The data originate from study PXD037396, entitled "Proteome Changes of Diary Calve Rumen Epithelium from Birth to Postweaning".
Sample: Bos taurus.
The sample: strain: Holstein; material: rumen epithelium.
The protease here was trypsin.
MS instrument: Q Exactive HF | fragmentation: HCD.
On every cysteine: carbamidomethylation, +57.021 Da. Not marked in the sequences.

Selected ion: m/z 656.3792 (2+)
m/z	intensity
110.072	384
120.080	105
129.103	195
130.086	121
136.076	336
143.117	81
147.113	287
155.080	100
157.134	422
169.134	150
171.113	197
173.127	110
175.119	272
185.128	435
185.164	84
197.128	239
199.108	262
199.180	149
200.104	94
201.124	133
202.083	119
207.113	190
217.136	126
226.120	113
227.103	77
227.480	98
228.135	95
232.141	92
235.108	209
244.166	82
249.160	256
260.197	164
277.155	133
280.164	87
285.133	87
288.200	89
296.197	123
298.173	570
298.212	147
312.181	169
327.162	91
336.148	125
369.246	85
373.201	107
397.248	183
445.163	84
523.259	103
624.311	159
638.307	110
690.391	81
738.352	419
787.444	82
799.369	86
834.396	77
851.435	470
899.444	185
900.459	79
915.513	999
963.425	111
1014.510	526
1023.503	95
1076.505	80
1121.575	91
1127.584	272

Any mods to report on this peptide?
No reportable modification.

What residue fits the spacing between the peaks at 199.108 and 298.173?
Gap: 99.065 | Match: valine (V) | Residue mass: 99.068

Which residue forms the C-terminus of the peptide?
Lysine (K).

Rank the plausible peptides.
TPVVPQTLTDIK (99%)

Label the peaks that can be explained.
129.103  y(1)-H2O
130.086  y(1)-NH3
147.113  y(1)
171.113  a(2)
199.108  b(2)
260.197  y(2)
280.164  b(3)-H2O
296.197  internal PVV
298.173  b(3)
397.248  b(4)
915.513  y(8)

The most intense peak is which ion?
The peak at m/z 915.513 is y(8): the last 8 residues (PQTLTDIK), charge 1+.

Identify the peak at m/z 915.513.
The identity of the m/z 915.513 peak is y(8): the last 8 residues (PQTLTDIK), charge 1+.

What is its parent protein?
Nesprin-2 (SYNE2, F1MF78), residues 2115 to 2126.